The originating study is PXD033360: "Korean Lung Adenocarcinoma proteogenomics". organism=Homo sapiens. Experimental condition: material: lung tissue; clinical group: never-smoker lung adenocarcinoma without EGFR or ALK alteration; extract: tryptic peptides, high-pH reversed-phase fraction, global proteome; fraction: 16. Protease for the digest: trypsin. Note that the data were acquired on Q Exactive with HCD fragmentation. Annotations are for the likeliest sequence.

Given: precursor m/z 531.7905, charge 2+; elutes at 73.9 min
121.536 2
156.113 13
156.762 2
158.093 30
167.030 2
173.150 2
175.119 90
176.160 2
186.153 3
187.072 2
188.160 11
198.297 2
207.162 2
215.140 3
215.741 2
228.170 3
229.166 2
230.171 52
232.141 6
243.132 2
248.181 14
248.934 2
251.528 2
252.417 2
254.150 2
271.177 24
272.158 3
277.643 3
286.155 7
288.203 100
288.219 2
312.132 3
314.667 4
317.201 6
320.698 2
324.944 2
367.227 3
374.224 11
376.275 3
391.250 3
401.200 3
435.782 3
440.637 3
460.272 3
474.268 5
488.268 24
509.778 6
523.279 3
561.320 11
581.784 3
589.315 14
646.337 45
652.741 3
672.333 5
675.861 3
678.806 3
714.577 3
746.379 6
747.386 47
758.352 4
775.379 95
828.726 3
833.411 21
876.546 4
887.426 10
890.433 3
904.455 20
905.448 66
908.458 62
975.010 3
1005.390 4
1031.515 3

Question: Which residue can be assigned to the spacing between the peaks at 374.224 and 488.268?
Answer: Observed difference: 114.044. Matching residue: asparagine (N). Residue mass: 114.043.

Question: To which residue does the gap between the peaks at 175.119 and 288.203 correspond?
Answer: Observed difference: 113.084. Matching residue: leucine or isoleucine (L/I). Residue mass: 113.084.

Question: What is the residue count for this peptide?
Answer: The peptide is 8 residues long.

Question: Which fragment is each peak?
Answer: 175.119: y1, 288.203: y2, 474.268: y4, 746.379: y7, 317.201: b1, 374.224: b2, 488.268: b3, 589.315: b4, 646.337: b5, 775.379: b6, 158.093: y1-NH3, 271.177: y2-NH3, 672.333: y6-NH3, 758.352: b6-NH3, 460.272: a3, 561.320: a4, 747.386: a6, 523.279: prec-NH3^2, 187.072: int GE, 401.200: int TGEL, 230.171: whole tag

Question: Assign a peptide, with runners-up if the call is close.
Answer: (+229.16)-SGNTGELR
Conf.: near certain

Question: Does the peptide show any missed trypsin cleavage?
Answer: No missed cleavages.

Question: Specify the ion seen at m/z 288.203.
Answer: m/z 288.203 corresponds to y2, i.e. the last 2 residues (LR), charge 1+.